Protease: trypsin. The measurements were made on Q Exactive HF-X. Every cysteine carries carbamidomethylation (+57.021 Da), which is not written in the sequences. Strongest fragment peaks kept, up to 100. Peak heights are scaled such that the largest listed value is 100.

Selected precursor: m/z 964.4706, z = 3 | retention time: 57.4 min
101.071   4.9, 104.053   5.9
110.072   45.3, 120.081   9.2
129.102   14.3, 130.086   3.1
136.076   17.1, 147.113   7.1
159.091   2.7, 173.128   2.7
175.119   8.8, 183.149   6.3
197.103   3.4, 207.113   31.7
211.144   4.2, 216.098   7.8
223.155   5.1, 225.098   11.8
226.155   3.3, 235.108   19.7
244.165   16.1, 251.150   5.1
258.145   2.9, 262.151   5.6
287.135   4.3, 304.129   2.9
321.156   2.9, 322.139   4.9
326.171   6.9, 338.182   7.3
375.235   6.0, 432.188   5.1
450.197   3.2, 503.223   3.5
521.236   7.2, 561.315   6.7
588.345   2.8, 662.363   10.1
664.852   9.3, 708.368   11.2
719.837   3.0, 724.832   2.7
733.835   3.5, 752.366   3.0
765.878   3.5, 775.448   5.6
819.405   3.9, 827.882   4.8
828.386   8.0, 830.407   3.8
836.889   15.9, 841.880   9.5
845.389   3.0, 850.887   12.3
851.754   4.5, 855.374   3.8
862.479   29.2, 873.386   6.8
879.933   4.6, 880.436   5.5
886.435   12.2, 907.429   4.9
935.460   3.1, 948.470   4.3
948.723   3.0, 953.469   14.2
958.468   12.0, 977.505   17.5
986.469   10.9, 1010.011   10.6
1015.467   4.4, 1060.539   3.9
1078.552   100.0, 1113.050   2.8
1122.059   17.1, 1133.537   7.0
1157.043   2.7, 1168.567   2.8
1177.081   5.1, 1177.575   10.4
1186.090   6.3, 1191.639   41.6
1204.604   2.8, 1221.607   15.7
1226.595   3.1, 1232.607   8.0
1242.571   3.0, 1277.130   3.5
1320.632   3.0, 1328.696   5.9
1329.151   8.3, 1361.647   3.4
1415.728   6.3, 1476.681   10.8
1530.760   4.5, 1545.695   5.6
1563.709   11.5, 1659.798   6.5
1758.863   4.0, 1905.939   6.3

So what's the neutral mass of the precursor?
2890.390 Da, calculated as (m/z − 1.00728) × 3.

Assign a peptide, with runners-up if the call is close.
{"SFSQAQSHIFVEDSHITDSLTWLSR": 0.99}

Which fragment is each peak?
175.119 → y1
262.151 → y2
375.235 → y3
561.315 → y4
662.363 → y5
775.448 → y6
862.479 → y7
977.505 → y8
1078.552 → y9
1191.639 → y10
1328.696 → y11
664.852 → y11++
1415.728 → y12
708.368 → y12++
1530.760 → y13
765.878 → y13++
1659.798 → y14
830.407 → y14++
1758.863 → y15
879.933 → y15++
1905.939 → y16
953.469 → y16++
1010.011 → y17++
1122.059 → y19++
1186.090 → y20++
1221.607 → y21++
1329.151 → y23++
886.435 → y23+++
935.460 → y24+++
235.108 → b2
322.139 → b3
450.197 → b4
521.236 → b5
873.386 → b8
986.469 → b9
1133.537 → b10
1232.607 → b11
1361.647 → b12
1476.681 → b13
1563.709 → b14
850.887 → b15++
907.429 → b16++
1015.467 → b18++
1060.539 → y9-H2O
1113.050 → y19-H2O++
1177.081 → y20-H2O++
1177.575 → y20-NH3++
1277.130 → y22-NH3++
1320.632 → y23-NH3++
304.129 → b3-H2O
432.188 → b4-H2O
503.223 → b5-H2O
855.374 → b8-H2O
1545.695 → b14-H2O
841.880 → b15-H2O++
1157.043 → b21-H2O++
207.113 → a2
845.389 → a8
1204.604 → a11
958.468 → parent-H2O+++
197.103 → internal-SH-CO
216.098 → internal-SQ
223.155 → internal-HI-CO
225.098 → internal-SH
251.150 → internal-HI
287.135 → internal-SQA
338.182 → internal-SHI
101.071 → imm(Q)
110.072 → imm(H)
120.081 → imm(F)
159.091 → imm(W)
880.436 → y15++ M+1